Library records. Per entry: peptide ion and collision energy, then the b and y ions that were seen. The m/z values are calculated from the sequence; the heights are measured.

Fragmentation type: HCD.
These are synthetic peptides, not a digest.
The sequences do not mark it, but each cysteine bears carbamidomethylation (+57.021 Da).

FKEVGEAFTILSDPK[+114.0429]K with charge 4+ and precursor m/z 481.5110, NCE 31
m/z 486.303, rel 100.0, annotation y3
m/z 688.362, rel 80.0, annotation y5
m/z 801.446, rel 65.0, annotation y6
m/z 761.383, rel 36.0, annotation b7
m/z 601.330, rel 25.0, annotation y4
m/z 690.346, rel 24.0, annotation b6
m/z 243.655, rel 16.0, annotation y3 2+
m/z 1009.499, rel 15.0, annotation b9
m/z 147.113, rel 11.0, annotation y1
m/z 401.227, rel 10.0, annotation y6 2+
m/z 505.253, rel 10.0, annotation b9 2+
m/z 276.171, rel 9.0, annotation b2
m/z 561.303, rel 9.0, annotation b5
m/z 389.251, rel 8.0, annotation y2
m/z 504.282, rel 7.0, annotation b4
m/z 914.531, rel 7.0, annotation y7
m/z 405.213, rel 6.0, annotation b3
m/z 345.676, rel 5.0, annotation b6 2+
m/z 381.195, rel 5.0, annotation b7 2+
m/z 508.293, rel 4.0, annotation y8 2+
m/z 617.346, rel 4.0, annotation y10 2+
m/z 1122.583, rel 3.0, annotation b10

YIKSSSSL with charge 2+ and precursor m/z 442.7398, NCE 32
m/z 608.325, rel 100.0, annotation y6
m/z 132.102, rel 69.0, annotation y1
m/z 219.134, rel 38.0, annotation y2
m/z 721.409, rel 20.0, annotation y7
m/z 277.155, rel 12.0, annotation b2
m/z 492.282, rel 9.0, annotation b4
m/z 753.378, rel 8.0, annotation b7
m/z 666.346, rel 7.0, annotation b6
m/z 579.314, rel 5.0, annotation b5
m/z 480.230, rel 4.0, annotation y5
m/z 306.166, rel 3.0, annotation y3
m/z 393.198, rel 2.0, annotation y4
m/z 405.250, rel 2.0, annotation b3

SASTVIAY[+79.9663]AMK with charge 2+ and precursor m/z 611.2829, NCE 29
m/z 776.341, rel 100.0, annotation y6
m/z 663.257, rel 45.0, annotation y5
m/z 875.410, rel 32.0, annotation y7
m/z 1063.489, rel 23.0, annotation y9
m/z 159.076, rel 20.0, annotation b2
m/z 976.457, rel 17.0, annotation y8
m/z 592.220, rel 16.0, annotation y4
m/z 147.113, rel 9.0, annotation y1
m/z 246.108, rel 6.0, annotation b3
m/z 446.225, rel 6.0, annotation b5
m/z 347.156, rel 5.0, annotation b4
m/z 349.190, rel 5.0, annotation y3
m/z 438.208, rel 2.0, annotation y7 2+

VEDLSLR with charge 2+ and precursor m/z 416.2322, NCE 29
m/z 603.346, rel 100.0, annotation y5
m/z 732.389, rel 59.0, annotation y6
m/z 488.319, rel 35.0, annotation y4
m/z 229.118, rel 19.0, annotation b2
m/z 375.235, rel 16.0, annotation y3
m/z 175.119, rel 10.0, annotation y1
m/z 344.145, rel 7.0, annotation b3
m/z 288.203, rel 3.0, annotation y2

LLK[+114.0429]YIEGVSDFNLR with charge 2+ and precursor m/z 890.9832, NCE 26
m/z 1312.653, rel 100.0, annotation y11
m/z 777.899, rel 98.0, annotation y12 2+
m/z 1036.506, rel 98.0, annotation y9
m/z 907.463, rel 88.0, annotation y8
m/z 469.313, rel 78.0, annotation b3
m/z 1149.590, rel 76.0, annotation y10
m/z 751.373, rel 63.0, annotation y6
m/z 745.461, rel 40.0, annotation b5
m/z 632.377, rel 36.0, annotation b4
m/z 874.503, rel 31.0, annotation b6
m/z 1030.593, rel 30.0, annotation b8
m/z 834.441, rel 21.0, annotation y13 2+
m/z 549.314, rel 16.0, annotation y4
m/z 664.341, rel 13.0, annotation y5
m/z 850.442, rel 13.0, annotation y7
m/z 175.119, rel 8.0, annotation y1
m/z 931.525, rel 8.0, annotation b7
m/z 1554.791, rel 7.0, annotation y12
m/z 227.175, rel 6.0, annotation b2
m/z 402.246, rel 6.0, annotation y3
m/z 288.203, rel 4.0, annotation y2
m/z 1117.625, rel 4.0, annotation b9
m/z 1232.652, rel 3.0, annotation b10
m/z 1379.721, rel 2.0, annotation b11
m/z 1493.763, rel 2.0, annotation b12

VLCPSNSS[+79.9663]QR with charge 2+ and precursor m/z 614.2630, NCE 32
m/z 855.336, rel 100.0, annotation y7
m/z 213.160, rel 41.0, annotation b2
m/z 373.190, rel 37.0, annotation b3
m/z 508.187, rel 29.0, annotation y8 2+
m/z 303.178, rel 19.0, annotation y2
m/z 428.171, rel 16.0, annotation y7 2+
m/z 1015.366, rel 15.0, annotation y8
m/z 175.119, rel 14.0, annotation y1
m/z 564.729, rel 9.0, annotation y9 2+
m/z 557.208, rel 4.0, annotation y4
m/z 671.251, rel 4.0, annotation y5
m/z 470.176, rel 2.0, annotation y3

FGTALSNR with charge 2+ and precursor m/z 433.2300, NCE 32
m/z 489.278, rel 100.0, annotation y4
m/z 560.315, rel 75.0, annotation y5
m/z 718.384, rel 70.0, annotation y7
m/z 376.194, rel 69.0, annotation y3
m/z 661.363, rel 42.0, annotation y6
m/z 205.097, rel 35.0, annotation b2
m/z 175.119, rel 14.0, annotation y1
m/z 306.145, rel 13.0, annotation b3
m/z 289.162, rel 6.0, annotation y2
m/z 245.143, rel 2.0, annotation y4 2+
m/z 280.661, rel 2.0, annotation y5 2+

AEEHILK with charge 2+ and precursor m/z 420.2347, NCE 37
m/z 147.113, rel 100.0, annotation y1
m/z 467.188, rel 68.0, annotation b4
m/z 260.197, rel 40.0, annotation y2
m/z 201.087, rel 39.0, annotation b2
m/z 373.281, rel 26.0, annotation y3
m/z 510.340, rel 23.0, annotation y4
m/z 580.273, rel 19.0, annotation b5
m/z 639.382, rel 18.0, annotation y5
m/z 768.425, rel 11.0, annotation y6
m/z 255.674, rel 9.0, annotation y4 2+

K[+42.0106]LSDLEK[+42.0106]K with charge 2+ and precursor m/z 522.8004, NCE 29
m/z 761.404, rel 100.0, annotation y6
m/z 284.197, rel 23.0, annotation b2
m/z 874.488, rel 21.0, annotation y7
m/z 317.218, rel 20.0, annotation y2
m/z 147.113, rel 13.0, annotation y1
m/z 559.345, rel 12.0, annotation y4
m/z 674.372, rel 9.0, annotation y5
m/z 371.229, rel 7.0, annotation b3
m/z 446.261, rel 7.0, annotation y3
m/z 486.256, rel 4.0, annotation b4
m/z 728.383, rel 3.0, annotation b6